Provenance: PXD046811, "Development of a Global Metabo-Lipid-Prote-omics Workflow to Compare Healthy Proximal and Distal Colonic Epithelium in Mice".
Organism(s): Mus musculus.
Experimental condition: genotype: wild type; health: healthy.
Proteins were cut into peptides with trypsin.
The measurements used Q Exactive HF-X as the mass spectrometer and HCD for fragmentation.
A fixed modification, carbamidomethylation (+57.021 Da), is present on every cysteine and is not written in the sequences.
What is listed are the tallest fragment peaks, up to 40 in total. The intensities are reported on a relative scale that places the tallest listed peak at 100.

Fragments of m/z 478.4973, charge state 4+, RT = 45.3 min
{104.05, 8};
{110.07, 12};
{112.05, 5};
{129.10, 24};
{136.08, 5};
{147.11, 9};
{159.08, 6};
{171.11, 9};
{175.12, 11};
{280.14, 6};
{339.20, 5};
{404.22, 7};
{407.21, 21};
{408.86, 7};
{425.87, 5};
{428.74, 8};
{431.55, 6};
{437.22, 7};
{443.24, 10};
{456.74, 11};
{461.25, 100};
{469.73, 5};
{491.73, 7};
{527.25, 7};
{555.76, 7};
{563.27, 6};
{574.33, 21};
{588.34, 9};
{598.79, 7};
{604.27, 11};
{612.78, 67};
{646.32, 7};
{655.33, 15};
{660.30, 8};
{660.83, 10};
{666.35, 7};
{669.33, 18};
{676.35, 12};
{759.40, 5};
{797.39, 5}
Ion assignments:
  175.12 y1 +R
  404.22 y3 +TQ
  461.25 y4 +G
  574.33 y5 +L
  491.73 b8(2+)
  527.25 b9(2+) +A
  555.76 b10(2+) +G
  612.78 b11(2+) +N
  408.86 b11(3+)
  669.33 b12(2+) +I
  443.24 y4-H2O
  604.27 b11-NH3(2+)
  159.08 int. GT
  171.11 int. LG
  104.05 imm M
  110.07 imm H
  136.08 imm Y
Interpretation: KMEGHYVHAGNILGTQR
Est. probability: 99%
Alternatives: nothing close
Mods: none
Share of listed intensity explained: 60%